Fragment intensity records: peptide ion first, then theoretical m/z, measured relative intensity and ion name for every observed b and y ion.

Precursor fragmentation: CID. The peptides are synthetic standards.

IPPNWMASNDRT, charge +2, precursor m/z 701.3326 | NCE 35
211.14 2 b2
276.17 2 y2
308.20 1 b3
332.16 1 y6²⁺
391.19 1 y3
397.68 1 y7²⁺
422.24 2 b4
505.24 1 y4
592.27 4 y5
596.26 11 y10²⁺
608.32 4 b5
641.80 1 b11²⁺
644.79 100 y11²⁺
663.31 5 y6
739.36 2 b6
794.35 5 y7
810.40 2 b7
897.43 1 b8
980.43 6 y8
1011.47 1 b9
1094.47 1 y9
1126.50 1 b10
1191.52 23 y10
1282.60 1 b11
1288.57 1 y11

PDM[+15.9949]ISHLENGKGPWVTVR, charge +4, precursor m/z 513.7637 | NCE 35
175.12 4 y1
188.12 1 y3²⁺
213.09 8 b2
274.19 2 y2
314.86 1 y8³⁺
333.86 1 y9³⁺
349.15 17 b6²⁺
360.12 6 b3
375.24 16 y3
379.22 9 y6²⁺
405.69 5 b7²⁺
407.73 13 y7²⁺
414.89 3 y11³⁺
432.54 4 b12³⁺
464.89 7 b13³⁺
470.22 15 b8²⁺
471.78 9 y8²⁺
473.21 5 b4
474.30 18 y4
498.27 100 y13³⁺
500.29 11 y9²⁺
527.24 11 b9²⁺
527.28 11 y14³⁺
557.31 31 y10²⁺
559.94 9 b15³⁺
560.24 9 b5
564.98 8 y15³⁺
593.62 5 b16³⁺
613.99 43 y16³⁺
619.80 8 b11²⁺
621.83 35 y11²⁺
626.65 3 b17³⁺
648.31 12 b12²⁺
652.33 59 y17³⁺
660.38 9 y5
678.38 31 y12²⁺
696.83 5 b13²⁺
697.30 18 b6
746.90 2 y13²⁺
757.44 4 y6
789.87 1 b14²⁺
790.42 7 y14²⁺
810.38 2 b7
814.46 15 y7
839.41 1 b15²⁺
846.96 3 y15²⁺
889.93 1 b16²⁺
939.42 2 b8
939.46 2 b17²⁺
942.55 1 y8
999.57 1 y9
1053.47 1 b9
1110.49 1 b10
1113.62 1 y10

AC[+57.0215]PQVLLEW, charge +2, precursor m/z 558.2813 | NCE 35
205.10 5 y1
232.08 1 b2
334.14 13 y2
447.22 71 y3
659.38 3 y5
669.34 100 b6
782.42 28 b7
787.43 6 y6
884.49 1 y7
911.47 12 b8
1044.52 1 y8

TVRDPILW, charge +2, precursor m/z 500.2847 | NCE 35
201.12 2 b2
205.10 43 y1
285.16 1 b5²⁺
318.18 39 y2
341.70 1 b6²⁺
357.22 2 b3
398.24 12 b7²⁺
400.23 1 y6²⁺
431.27 1 y3
449.76 1 y7²⁺
472.25 5 b4
528.32 2 y4
569.30 1 b5
643.34 1 y5
682.39 50 b6
795.47 100 b7
799.45 6 y6
898.51 1 y7

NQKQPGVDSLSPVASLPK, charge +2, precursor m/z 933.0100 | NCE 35
357.25 2 y3
371.20 5 b3
444.28 2 y4
456.28 3 y9²⁺
499.26 40 b4
515.32 2 y5
534.28 1 b10²⁺
557.31 1 y11²⁺
596.32 1 b5
614.39 1 y6
626.32 1 b12²⁺
635.36 1 y13²⁺
653.34 1 b6
683.88 3 y14²⁺
711.37 10 b14²⁺
711.44 10 y7
752.40 4 b7
798.47 9 y8
811.96 23 y16²⁺
867.43 17 b8
875.99 3 y17²⁺
911.56 8 y9
954.46 1 b9
998.59 20 y10
1067.55 4 b10
1113.61 13 y11
1154.58 5 b11
1212.68 1 y12
1251.63 1 b12
1269.70 3 y13
1350.70 4 b13
1366.76 100 y14
1421.74 2 b14
1494.82 9 y15
1508.77 2 b15
1621.85 8 b16
1622.91 9 y16

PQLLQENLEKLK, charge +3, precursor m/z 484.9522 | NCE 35
147.11 6 y1
194.65 1 y3²⁺
226.12 37 b2
259.17 3 y4²⁺
260.20 10 y2
315.71 9 y5²⁺
339.20 40 b3
372.73 38 y6²⁺
388.29 14 y3
437.26 13 y7²⁺
452.29 56 b4
501.28 10 y8²⁺
517.33 62 y4
557.83 31 y9²⁺
580.35 32 b5
597.33 10 b10²⁺
614.37 100 y10²⁺
630.42 42 y5
653.87 19 b11²⁺
678.40 50 y11²⁺
709.39 23 b6
744.46 23 y6
823.43 35 b7
873.50 15 y7
936.51 2 b8
1001.56 1 y8
1065.56 5 b9
1193.65 4 b10

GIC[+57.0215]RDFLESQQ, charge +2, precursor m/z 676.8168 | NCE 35
275.14 6 y2
331.14 1 b3
362.17 34 y3
375.17 1 b6²⁺
487.24 5 b4
491.21 19 y4
496.24 3 b8²⁺
539.75 5 b9²⁺
591.76 9 y9²⁺
602.27 7 b5
603.78 47 b10²⁺
604.29 47 y5
648.31 1 y10²⁺
749.34 20 b6
751.36 5 y6
862.42 59 b7
866.39 2 y7
991.47 100 b8
1022.49 2 y8
1078.50 19 b9
1182.52 1 y9
1206.56 39 b10

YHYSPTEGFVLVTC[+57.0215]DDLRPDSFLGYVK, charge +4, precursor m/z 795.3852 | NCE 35
246.18 1 y2
301.13 2 b2
375.17 1 b6²⁺
394.55 1 y10³⁺
407.23 1 y7²⁺
409.24 1 y3
432.24 1 y11³⁺
464.19 1 b3
466.27 2 y4
468.20 3 b8²⁺
470.59 1 y12³⁺
541.73 18 b9²⁺
551.22 1 b4
562.27 1 y14³⁺
579.35 1 y5
591.27 55 b10²⁺
591.32 55 y10²⁺
595.95 7 y15³⁺
628.98 5 y16³⁺
647.81 61 b11²⁺
647.86 61 y11²⁺
648.28 61 b5
666.67 8 y17³⁺
697.34 42 b12²⁺
699.69 13 y18³⁺
718.67 29 b18³⁺
726.42 3 y6
747.87 39 b13²⁺
749.33 12 b6
751.02 8 b19³⁺
762.89 15 y13²⁺
767.72 6 y20³⁺
789.36 1 b20³⁺
813.45 3 y7
818.37 1 b21³⁺
842.90 64 y14²⁺
876.77 2 y23³⁺
878.37 6 b7
893.43 100 y15²⁺
905.78 3 y24³⁺
924.10 3 b24³⁺
928.48 6 y8
935.39 9 b8
942.91 99 b16²⁺
942.96 99 y16²⁺
999.45 88 b17²⁺
999.50 88 y17²⁺
1005.82 1 y26³⁺
1025.53 22 y9
1077.50 8 b18²⁺
1082.46 14 b9
1122.57 2 y19²⁺
1126.03 1 b19²⁺
1151.08 3 y20²⁺
1181.53 9 b10
1181.63 9 y10
1183.54 3 b20²⁺
1215.60 1 y21²⁺
1227.06 1 b21²⁺
1294.61 4 b11
1294.72 4 y11
1300.59 1 b22²⁺
1357.13 1 b23²⁺
1393.68 1 b12
1769.78 1 b15